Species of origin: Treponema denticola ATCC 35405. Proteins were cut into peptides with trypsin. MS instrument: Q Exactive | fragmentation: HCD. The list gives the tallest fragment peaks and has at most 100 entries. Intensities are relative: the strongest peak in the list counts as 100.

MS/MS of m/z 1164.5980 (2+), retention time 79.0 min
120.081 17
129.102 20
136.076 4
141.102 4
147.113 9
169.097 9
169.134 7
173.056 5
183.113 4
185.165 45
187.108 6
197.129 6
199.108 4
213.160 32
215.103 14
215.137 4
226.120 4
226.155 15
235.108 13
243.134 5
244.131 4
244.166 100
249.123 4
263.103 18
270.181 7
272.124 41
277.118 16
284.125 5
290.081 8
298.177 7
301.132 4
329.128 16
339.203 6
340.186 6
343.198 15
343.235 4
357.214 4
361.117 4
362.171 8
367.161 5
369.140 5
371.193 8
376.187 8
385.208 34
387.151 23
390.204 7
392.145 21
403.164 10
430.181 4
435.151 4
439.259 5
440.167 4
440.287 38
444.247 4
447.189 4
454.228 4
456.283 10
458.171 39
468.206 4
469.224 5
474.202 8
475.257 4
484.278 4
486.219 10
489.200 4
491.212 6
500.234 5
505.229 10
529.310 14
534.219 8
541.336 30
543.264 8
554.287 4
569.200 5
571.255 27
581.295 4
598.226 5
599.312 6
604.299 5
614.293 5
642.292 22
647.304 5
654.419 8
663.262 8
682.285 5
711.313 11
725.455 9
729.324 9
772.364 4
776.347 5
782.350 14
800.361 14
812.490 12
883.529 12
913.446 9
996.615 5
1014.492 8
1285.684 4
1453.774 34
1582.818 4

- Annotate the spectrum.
  147.113 -> y1+ +K, 244.166 -> y2+ +P, 343.235 -> y3+ +V, 440.287 -> y4+ +P, 541.336 -> y5+ +T, 654.419 -> y6+ +I, 725.455 -> y7+ +A, 812.490 -> y8+ +S, 883.529 -> y9+ +A, 996.615 -> y10+ +I, 1285.684 -> y12+ +C[Carbamidomethyl]E, 1453.774 -> y14+ +PA, 1582.818 -> y15+ +E, 213.160 -> b2+ +LV, 270.181 -> b3+ +G, 385.208 -> b4+ +D, 484.278 -> b5+ +V, 129.102 -> y1-H2O+, 226.155 -> y2-H2O+, 581.295 -> b6-H2O+, 185.165 -> a2+, 357.214 -> a4+, 456.283 -> a5+, 272.124 -> VGD internal, 298.177 -> TPV internal, 329.128 -> PAC[Carbamidomethyl] internal, 343.198 -> IASA internal, 361.117 -> AC[Carbamidomethyl]E internal, 362.171 -> VDF internal, 371.193 -> VGDV internal, 387.151 -> GDVD internal, 392.145 -> DFE internal, 403.164 -> C[Carbamidomethyl]EI internal, 458.171 -> EPAC[Carbamidomethyl] internal, 474.202 -> AC[Carbamidomethyl]EI internal, 489.200 -> DFEP internal, 491.212 -> VDFE internal, 571.255 -> PAC[Carbamidomethyl]EI internal, 642.292 -> PAC[Carbamidomethyl]EIA internal, 120.081 -> Imm-F

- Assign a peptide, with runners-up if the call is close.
  LVGDVDFEPAC[Carbamidomethyl]EIASAITPVPK 0.99

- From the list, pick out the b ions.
  b2, b3, b4 and b5.

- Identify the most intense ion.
  The ion observed at m/z 244.166 is y2+. It represents the last 2 residues (PK), charge 1+.